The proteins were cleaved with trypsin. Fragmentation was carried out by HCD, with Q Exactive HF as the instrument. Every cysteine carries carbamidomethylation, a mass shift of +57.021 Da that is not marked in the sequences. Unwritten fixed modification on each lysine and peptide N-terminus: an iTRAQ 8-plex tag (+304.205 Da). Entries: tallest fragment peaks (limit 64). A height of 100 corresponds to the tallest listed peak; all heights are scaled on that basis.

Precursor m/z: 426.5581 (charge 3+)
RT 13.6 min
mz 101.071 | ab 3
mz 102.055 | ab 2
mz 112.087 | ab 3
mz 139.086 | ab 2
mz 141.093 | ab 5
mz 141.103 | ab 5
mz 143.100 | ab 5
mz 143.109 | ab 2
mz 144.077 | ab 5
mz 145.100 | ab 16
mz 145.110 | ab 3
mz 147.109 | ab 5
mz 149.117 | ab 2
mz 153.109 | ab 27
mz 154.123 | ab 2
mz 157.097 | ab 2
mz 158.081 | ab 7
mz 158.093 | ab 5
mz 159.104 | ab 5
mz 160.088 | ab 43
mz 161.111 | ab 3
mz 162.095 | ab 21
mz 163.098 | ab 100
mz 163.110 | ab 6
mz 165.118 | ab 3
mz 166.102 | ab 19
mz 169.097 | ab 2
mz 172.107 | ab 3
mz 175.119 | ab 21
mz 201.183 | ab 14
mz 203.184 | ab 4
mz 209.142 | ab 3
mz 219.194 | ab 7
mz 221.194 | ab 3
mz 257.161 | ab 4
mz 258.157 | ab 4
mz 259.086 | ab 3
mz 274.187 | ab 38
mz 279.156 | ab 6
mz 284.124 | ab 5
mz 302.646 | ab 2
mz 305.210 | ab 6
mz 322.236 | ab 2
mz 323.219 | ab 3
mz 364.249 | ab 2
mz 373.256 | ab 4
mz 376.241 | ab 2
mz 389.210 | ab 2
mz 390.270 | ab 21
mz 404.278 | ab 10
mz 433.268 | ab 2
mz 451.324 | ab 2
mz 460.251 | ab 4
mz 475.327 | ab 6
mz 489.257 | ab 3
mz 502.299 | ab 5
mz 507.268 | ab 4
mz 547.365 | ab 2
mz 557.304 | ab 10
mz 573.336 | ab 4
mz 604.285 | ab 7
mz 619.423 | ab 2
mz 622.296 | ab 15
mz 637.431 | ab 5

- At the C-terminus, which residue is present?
  Arginine, symbol R.

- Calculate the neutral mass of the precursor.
  Take the m/z, subtract 1.00728, multiply what remains by 3, and you get 1276.652 Da.

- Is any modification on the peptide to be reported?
  No, nothing to report.

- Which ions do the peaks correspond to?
  y(1) (175.119), y(2) (274.187), y(3) (389.210), y(4) (460.251), y(5) (557.304), y(5)^2+ (279.156), b(2) (507.268), b(3) (622.296), y(1)-NH3 (158.093), y(2)-NH3 (257.161), b(2)-H2O (489.257), b(3)-H2O (604.285), a(1) (364.249), int. PAD (284.124), immonium R-NH3 (112.087), intact tag (305.210)

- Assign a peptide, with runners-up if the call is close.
  SDDVPADVR
Confidence: confident
Next best: n/a

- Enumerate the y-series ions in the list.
  y1, y2, y3, y4 and y5.

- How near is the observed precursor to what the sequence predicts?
  m/z (calc) = 426.5595; error = -3.2 ppm.

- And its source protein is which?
  Sulfate adenylyltransferase (sat, B0JW81), residues 232 to 240.